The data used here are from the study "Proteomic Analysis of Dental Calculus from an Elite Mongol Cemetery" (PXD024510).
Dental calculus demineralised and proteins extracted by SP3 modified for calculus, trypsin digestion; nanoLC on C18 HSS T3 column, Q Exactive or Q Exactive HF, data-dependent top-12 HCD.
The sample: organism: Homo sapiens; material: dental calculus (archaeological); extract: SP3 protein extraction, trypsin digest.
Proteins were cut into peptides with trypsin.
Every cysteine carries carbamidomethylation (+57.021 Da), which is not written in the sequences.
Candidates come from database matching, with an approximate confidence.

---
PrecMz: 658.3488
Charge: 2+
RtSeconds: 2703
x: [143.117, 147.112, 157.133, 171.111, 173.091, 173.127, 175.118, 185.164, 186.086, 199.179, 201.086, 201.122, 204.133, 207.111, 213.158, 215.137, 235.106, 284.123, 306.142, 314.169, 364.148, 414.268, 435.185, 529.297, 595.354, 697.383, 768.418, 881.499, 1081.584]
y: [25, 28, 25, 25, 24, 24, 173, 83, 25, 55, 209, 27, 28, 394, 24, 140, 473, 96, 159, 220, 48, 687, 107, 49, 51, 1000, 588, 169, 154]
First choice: AYAELAPADPLGK
Match probability: 0.99
Formula: C60H94N14O19
Theoretical neutral mass: 1314.6820 Da
Mass error: +0.8 ppm
Intensity explained: 88%
Residues whose order the peaks leave open: A1-Y2, P7-A8, P10-L11
Annotated peaks: 147.11: y1, 204.13: y2, 414.27: y4, 529.30: y5, 697.38: y7, 768.42: y8, 881.50: y9, 1081.58: y11, 235.11: b2, 306.14: b3, 435.19: b4, 207.11: a2, 143.12: LG-28 internal, 171.11: LG internal, 173.09: AE-28 internal, 201.09: AE internal, 284.12: PAD internal, 314.17: AEL internal, 364.15: YAE internal